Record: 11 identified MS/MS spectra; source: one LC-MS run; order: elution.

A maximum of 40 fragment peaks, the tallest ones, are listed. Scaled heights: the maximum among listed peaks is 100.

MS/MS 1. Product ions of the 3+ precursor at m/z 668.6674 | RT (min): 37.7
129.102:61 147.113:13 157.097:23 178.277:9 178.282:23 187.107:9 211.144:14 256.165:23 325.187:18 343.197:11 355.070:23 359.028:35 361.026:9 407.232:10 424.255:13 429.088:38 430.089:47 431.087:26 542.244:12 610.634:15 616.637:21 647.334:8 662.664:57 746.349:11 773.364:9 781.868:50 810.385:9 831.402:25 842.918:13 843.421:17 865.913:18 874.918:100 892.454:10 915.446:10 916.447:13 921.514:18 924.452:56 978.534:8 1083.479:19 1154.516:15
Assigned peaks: 147.113 = y1 +K; 407.232 = y3 +M[Oxidation]I; 810.385 = y6 +M[Oxidation]QQ; 1083.479 = y9 +GTD; 542.244 = y9^2+; 1154.516 = y10 +A; 746.349 = y13^2+ +SHI; 781.868 = y14^2+ +A; 831.402 = y15^2+ +V; 874.918 = y16^2+ +S; 924.452 = y17^2+ +V; 616.637 = y17^3+; 157.097 = b2 +GV; 256.165 = b3 +V; 343.197 = b4 +S; 921.514 = b10; 978.534 = b11 +G; 842.918 = y16-CH4SO^2+; 865.913 = y16-H2O^2+; 892.454 = y17-CH4SO^2+; 915.446 = y17-H2O^2+; 325.187 = b4-H2O; 424.255 = b5-H2O; 129.102 = a2; 647.334 = prec-CH4SO^3+; 662.664 = prec-H2O^3+; 187.107 = int(VS); 843.421 = y16-CH4SO^2+ isotope
Match: GVVSVASHIAGTDM[Oxidation]QQM[Oxidation]IK (99%)

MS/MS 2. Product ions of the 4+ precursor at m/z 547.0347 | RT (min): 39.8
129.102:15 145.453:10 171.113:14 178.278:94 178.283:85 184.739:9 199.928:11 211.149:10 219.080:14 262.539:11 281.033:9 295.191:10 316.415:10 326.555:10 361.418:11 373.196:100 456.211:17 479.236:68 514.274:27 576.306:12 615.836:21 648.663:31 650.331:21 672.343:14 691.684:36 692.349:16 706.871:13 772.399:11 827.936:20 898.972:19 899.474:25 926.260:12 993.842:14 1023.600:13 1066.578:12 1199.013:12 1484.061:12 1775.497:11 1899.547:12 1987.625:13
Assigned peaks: 373.196 = y6^2+; 479.236 = y8^2+ +PD; 650.331 = y11^2+ +VKD; 706.871 = y12^2+ +I; 827.936 = y14^2+ +IE; 898.972 = y16^2+ +AA; 648.663 = y17^3+ +M[Oxidation]; 672.343 = y18^3+ +A; 171.113 = b2 +LG; 129.102 = y1-H2O; 456.211 = int(KDPD); 899.474 = y16^2+ isotope
Match: LGAM[Oxidation]AAIEIVKDPDTREPDK (90%)

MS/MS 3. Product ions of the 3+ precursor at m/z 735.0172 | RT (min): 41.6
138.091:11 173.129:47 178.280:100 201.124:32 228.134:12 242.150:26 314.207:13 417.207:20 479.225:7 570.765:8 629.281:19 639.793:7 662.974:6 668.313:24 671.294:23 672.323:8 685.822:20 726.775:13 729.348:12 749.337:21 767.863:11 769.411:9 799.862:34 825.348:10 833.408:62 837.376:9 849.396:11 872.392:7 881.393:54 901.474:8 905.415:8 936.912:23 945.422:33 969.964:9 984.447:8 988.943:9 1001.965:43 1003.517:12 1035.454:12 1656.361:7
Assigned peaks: 837.376 = y7; 671.294 = y11^2+; 749.337 = y13^2+ +GV; 799.862 = y14^2+ +T; 881.393 = y15^2+ +Y; 945.422 = y16^2+ +Q; 1001.965 = y17^2+ +I; 668.313 = y17^3+; 201.124 = b2 +SI; 314.207 = b3 +I; 901.474 = y8-CH4SO; 767.863 = y14-CH4SO^2+; 849.396 = y15-CH4SO^2+; 872.392 = y15-H2O^2+; 936.912 = y16-NH3^2+; 969.964 = y17-CH4SO^2+; 173.129 = a2; 729.348 = prec-NH3^3+; 242.150 = int(IQ)
Match: SIIQYTGVSDC[+71.0371]KM[+15.9949]EEGSLR (90%)

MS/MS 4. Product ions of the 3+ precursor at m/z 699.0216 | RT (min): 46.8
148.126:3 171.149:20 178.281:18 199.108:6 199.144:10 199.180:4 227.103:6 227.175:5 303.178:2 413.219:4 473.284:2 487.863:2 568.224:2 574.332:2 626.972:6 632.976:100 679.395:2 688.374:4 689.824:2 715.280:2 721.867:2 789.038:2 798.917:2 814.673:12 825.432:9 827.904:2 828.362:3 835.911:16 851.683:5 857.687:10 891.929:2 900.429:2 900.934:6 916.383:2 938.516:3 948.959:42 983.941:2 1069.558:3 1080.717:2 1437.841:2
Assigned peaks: 303.178 = y2 +QR; 473.284 = y4 +AV; 574.332 = y5 +T; 688.374 = y6 +N; 825.432 = y7 +H; 413.219 = y7^2+; 938.516 = y8 +L; 1069.558 = y9 +M; 835.911 = y14^2+; 900.429 = y15^2+ +E; 948.959 = y16^2+ +P; 632.976 = y16^3+; 199.144 = b2 +VV; 171.149 = a2; 715.280 = int(PETEEE)
Match: VVPETEEEIMLHNTAVQR (99%)

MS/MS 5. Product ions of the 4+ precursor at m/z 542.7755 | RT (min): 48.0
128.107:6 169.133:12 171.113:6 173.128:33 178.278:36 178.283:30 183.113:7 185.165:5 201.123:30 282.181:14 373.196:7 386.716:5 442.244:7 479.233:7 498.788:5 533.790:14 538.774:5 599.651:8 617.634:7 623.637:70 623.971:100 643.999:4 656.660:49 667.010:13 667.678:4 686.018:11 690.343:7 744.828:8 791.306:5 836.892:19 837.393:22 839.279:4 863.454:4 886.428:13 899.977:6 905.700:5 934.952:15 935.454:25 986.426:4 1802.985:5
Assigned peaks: 479.233 = y4; 986.426 = y9; 744.828 = y13^2+; 836.892 = y15^2+ +AI; 886.428 = y16^2+ +V; 934.952 = y17^2+ +P; 623.637 = y17^3+; 656.660 = y18^3+ +V; 690.343 = y19^3+ +T; 201.123 = b2 +VT; 183.113 = b2-H2O; 282.181 = b3-H2O; 173.128 = a2; 171.113 = int(VA); 623.971 = y17^3+ isotope; 837.393 = y15^2+ isotope; 935.454 = y17^2+ isotope
Match: VTVPVAIHLDHGSSFESC[+71.0371]AK (90%)

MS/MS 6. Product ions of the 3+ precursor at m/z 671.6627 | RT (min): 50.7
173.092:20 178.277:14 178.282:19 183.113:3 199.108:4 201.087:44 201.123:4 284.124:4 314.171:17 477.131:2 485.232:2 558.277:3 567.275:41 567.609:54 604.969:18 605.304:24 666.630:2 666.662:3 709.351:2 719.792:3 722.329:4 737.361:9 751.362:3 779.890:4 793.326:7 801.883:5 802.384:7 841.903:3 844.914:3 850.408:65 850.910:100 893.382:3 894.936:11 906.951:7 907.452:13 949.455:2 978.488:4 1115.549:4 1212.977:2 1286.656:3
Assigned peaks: 751.362 = y6; 978.488 = y8 +QV; 1115.549 = y9 +H; 558.277 = y9^2+; 737.361 = y13^2+; 801.883 = y14^2+ +E; 850.408 = y15^2+ +P; 567.275 = y15^3+; 906.951 = y16^2+ +L; 604.969 = y16^3+; 201.087 = b2 +AE; 314.171 = b3 +L; 201.123 = y2-NH3; 173.092 = a2; 284.124 = int(PEG); 567.609 = y15^3+ isotope; 605.304 = y16^3+ isotope; 802.384 = y14^2+ isotope; 850.910 = y15^2+ isotope; 907.452 = y16^2+ isotope
Match: AELPEGMAVHQVFEEQAK (90%)

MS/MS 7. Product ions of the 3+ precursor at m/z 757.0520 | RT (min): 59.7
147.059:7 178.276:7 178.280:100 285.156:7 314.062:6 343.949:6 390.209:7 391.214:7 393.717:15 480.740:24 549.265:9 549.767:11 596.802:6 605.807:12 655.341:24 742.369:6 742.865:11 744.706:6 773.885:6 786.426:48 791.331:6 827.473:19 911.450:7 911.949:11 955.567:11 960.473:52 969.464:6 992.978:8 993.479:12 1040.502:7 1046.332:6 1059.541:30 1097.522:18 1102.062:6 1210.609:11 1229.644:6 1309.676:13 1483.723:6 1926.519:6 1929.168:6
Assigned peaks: 390.209 = y3 +SQR; 786.426 = y6 +PWL; 393.717 = y6^2+; 960.473 = y7 +C[+71.0371]; 480.740 = y7^2+; 1059.541 = y8 +V; 1229.644 = y10 +GI; 969.464 = b10; 1040.502 = b11 +A; 1097.522 = b12 +G; 549.265 = b12^2+; 1210.609 = b13 +I; 605.807 = b13^2+; 1309.676 = b14 +V; 655.341 = b14^2+; 1483.723 = b15 +C[+71.0371]; 742.369 = b15^2+; 596.802 = b13-H2O^2+; 549.767 = b12^2+ isotope
Match: KEPGQATDAAAGIVC[+71.0371]PWLSQR (90%)

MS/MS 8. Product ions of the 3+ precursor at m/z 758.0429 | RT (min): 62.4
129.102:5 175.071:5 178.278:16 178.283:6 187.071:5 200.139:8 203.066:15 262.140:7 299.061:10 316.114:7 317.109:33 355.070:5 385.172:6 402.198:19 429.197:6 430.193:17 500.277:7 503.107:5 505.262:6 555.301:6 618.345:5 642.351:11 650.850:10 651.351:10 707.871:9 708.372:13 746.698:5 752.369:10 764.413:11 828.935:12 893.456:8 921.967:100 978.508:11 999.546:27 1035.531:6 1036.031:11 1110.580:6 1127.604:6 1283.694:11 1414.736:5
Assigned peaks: 262.140 = y2 +DK; 505.262 = y4 +KD; 618.345 = y5 +L; 999.546 = y9; 500.277 = y9^2+; 1127.604 = y10 +Q; 1283.694 = y12 +GV; 642.351 = y12^2+; 1414.736 = y13 +M; 707.871 = y13^2+; 764.413 = y14^2+ +I; 828.935 = y15^2+ +E; 893.456 = y16^2+ +E; 921.967 = y17^2+ +G; 978.508 = y18^2+ +I; 1035.531 = y19^2+ +N; 203.066 = b2 +SD; 317.109 = b3 +N; 430.193 = b4 +I; 129.102 = y1-H2O; 1110.580 = y10-NH3; 555.301 = y10-H2O^2+; 175.071 = a2; 402.198 = a4; 752.369 = prec-NH3^3+; 187.071 = int(GE); 316.114 = int(GEE); 429.197 = int(IGEE); 708.372 = y13^2+ isotope; 1036.031 = y19^2+ isotope
Match: SDNIGEEIMGVQPNAVLKDDK (99%)

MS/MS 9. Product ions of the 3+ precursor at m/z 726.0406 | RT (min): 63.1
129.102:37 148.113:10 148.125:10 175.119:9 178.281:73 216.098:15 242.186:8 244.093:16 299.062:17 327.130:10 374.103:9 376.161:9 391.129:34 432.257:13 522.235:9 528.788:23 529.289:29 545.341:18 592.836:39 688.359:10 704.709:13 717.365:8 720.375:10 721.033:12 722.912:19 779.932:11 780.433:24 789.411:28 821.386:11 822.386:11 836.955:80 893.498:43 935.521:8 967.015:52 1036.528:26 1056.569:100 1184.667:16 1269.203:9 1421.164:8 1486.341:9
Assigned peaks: 175.119 = y1 +R; 432.257 = y4 +AVS; 545.341 = y5 +L; 789.411 = y7 +ED; 1056.569 = y10 +PGL; 528.788 = y10^2+; 1184.667 = y11 +K; 592.836 = y11^2+; 722.912 = y13^2+ +FI; 779.932 = y14^2+ +N; 836.955 = y15^2+ +N; 893.498 = y16^2+ +I; 967.015 = y17^2+ +M[Oxidation]; 244.093 = b2 +NE; 391.129 = b3 +M[Oxidation]; 327.130 = b3-CH4SO; 374.103 = b3-NH3; 216.098 = a2; 704.709 = prec-CH4SO^3+; 242.186 = int(IK); 376.161 = int(NNF); 529.289 = y10^2+ isotope
Match: NEM[Oxidation]INNFIKPGLEDLAVSR (99%)

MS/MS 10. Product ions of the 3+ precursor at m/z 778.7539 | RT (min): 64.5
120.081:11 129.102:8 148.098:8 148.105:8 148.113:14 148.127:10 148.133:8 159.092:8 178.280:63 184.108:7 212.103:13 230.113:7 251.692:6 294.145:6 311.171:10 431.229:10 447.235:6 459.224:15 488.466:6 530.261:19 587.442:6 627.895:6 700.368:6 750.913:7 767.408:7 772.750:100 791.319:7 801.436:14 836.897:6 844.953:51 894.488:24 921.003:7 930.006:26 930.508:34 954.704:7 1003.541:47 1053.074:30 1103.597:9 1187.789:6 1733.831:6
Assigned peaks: 447.235 = y3 +NWK; 750.913 = y13^2+; 801.436 = y14^2+ +T; 844.953 = y15^2+ +S; 894.488 = y16^2+ +V; 930.006 = y17^2+ +A; 1003.541 = y18^2+ +F; 1053.074 = y19^2+ +V; 1103.597 = y20^2+ +T; 230.113 = b2 +QT; 129.102 = y1-H2O; 921.003 = y17-H2O^2+; 212.103 = b2-H2O; 311.171 = b3-H2O; 459.224 = b4-NH3; 530.261 = b5-NH3; 772.750 = prec-H2O^3+; 120.081 = immonium F; 159.092 = immonium W; 930.508 = y17^2+ isotope
Match: QTVFAVSTSETRPILTGVNWK (90%)

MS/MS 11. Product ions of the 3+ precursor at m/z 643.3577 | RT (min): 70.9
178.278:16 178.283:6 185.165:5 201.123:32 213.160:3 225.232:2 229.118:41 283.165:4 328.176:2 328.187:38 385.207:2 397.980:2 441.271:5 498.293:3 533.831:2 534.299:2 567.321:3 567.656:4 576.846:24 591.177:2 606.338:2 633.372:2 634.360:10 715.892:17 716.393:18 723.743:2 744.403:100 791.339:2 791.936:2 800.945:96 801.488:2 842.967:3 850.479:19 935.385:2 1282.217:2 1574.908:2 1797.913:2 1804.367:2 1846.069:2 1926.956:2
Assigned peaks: 576.846 = y10^2+; 634.360 = y11^2+ +D; 715.892 = y12^2+ +Y; 744.403 = y13^2+ +G; 800.945 = y14^2+ +I; 534.299 = y14^3+; 850.479 = y15^2+ +V; 567.321 = y15^3+; 229.118 = b2 +DL; 328.187 = b3 +V; 441.271 = b4 +I; 498.293 = b5 +G; 791.936 = y14-H2O^2+; 201.123 = a2; 185.165 = int(LV-CO); 213.160 = int(LV); 385.207 = int(SPLS); 567.656 = y15^3+ isotope; 716.393 = y12^2+ isotope
Match: DLVIGYDSPLSRPLNLR (90%)

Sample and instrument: organism=Bacillus subtilis subsp. subtilis str. 168. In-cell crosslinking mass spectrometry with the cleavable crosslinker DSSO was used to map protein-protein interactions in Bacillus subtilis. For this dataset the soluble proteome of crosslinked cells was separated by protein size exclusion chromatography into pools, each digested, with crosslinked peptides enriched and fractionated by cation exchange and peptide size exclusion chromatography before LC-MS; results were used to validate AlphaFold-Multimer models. Conditions of this sample: strain: 168; material: cells, soluble proteome; treatment: in-cell crosslinking with DSSO; extract: crosslinked peptides enriched by cation exchange and size exclusion chromatography. Enzymatic digestion was performed using trypsin. MS used: Orbitrap Fusion Lumos.